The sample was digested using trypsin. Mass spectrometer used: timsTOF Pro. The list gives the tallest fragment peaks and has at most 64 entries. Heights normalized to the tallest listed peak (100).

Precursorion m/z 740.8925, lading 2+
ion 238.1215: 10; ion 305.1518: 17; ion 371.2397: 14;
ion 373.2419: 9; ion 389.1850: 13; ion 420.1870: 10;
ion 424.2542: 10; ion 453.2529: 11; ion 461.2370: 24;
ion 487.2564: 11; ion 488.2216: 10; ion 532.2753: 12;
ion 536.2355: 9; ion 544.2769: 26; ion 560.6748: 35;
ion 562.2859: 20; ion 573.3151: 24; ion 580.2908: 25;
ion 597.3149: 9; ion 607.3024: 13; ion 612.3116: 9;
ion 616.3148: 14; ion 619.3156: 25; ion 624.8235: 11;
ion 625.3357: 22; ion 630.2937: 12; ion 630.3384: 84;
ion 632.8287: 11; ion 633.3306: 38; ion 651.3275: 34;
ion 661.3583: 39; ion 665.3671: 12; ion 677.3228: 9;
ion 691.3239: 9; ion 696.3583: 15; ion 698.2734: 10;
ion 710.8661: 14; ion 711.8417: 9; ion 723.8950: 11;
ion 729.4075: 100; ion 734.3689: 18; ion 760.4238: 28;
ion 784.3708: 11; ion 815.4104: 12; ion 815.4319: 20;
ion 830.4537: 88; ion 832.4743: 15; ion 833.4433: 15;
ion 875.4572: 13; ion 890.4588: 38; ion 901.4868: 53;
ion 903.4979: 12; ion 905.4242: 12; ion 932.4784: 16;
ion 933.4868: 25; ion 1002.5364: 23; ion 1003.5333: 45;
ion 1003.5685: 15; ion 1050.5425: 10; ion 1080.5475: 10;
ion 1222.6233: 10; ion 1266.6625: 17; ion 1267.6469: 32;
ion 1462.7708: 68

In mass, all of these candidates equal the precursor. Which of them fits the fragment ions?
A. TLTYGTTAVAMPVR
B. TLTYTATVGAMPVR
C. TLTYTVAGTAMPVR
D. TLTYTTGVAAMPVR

B fits best. Matched b and y ions per candidate: 4 for A, 10 for B, 6 for C and 6 for D.

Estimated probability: 99%
Ion assignments: y3+ (371.24), b4-H2O+ (461.24), b5-H2O+ (562.29), y5+ (573.32), b5+ (580.29), y12-H2O++ (624.82), y6+ (630.34), b6-H2O+ (633.33), b6+ (651.33), y7+ (729.41), b7-H2O+ (734.37), y8+ (830.45), b8-H2O+ (833.44), b9-H2O+ (890.46), y9+ (901.49), y10+ (1002.54), y12+ (1266.66)